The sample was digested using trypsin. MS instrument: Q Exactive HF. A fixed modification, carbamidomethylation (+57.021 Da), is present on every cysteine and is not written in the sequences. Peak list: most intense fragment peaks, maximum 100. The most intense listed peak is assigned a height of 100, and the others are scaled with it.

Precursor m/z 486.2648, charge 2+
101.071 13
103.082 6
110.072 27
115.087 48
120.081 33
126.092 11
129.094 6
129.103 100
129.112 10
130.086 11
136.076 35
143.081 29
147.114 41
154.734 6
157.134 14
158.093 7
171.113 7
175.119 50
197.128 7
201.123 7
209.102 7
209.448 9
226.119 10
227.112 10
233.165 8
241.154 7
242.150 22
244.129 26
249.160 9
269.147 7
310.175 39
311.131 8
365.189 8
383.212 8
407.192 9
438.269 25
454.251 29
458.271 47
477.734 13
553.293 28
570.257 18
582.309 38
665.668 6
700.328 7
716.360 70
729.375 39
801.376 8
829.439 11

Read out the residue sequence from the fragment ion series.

The precursor appears at m/z 486.2648 with charge 2+; its neutral mass is 970.515 Da.

y series from the C-terminal end, starting value H2O + H+ (19.018):
y1 147.114: +128.096 = K
y2 310.175: +163.061 = Y
y3 438.269: +128.094 = K
y4 553.293: +115.024 = D
y5 716.360: +163.067 = Y
y6 829.439: +113.079 = L/I
Intact peptide (MH+) less the final y ion: 142.08 = perhaps A + A

Combined: {142.08}LYDKYK. These steps give only the mass of each gap. Read L as L or I.

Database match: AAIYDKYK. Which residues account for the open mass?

- AA: calculated 142.074, observed 142.08
Peptide mass: 970.512 Da (calculated).

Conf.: firm
Marked peaks:
115.087: a2
129.103: y1-H2O
130.086: y1-NH3
136.076: immonium Y
143.081: b2
147.114: y1
310.175: y2
407.192: int. YDK
438.269: y3
553.293: y4
570.257: int. YDKY
716.360: y5
829.439: y6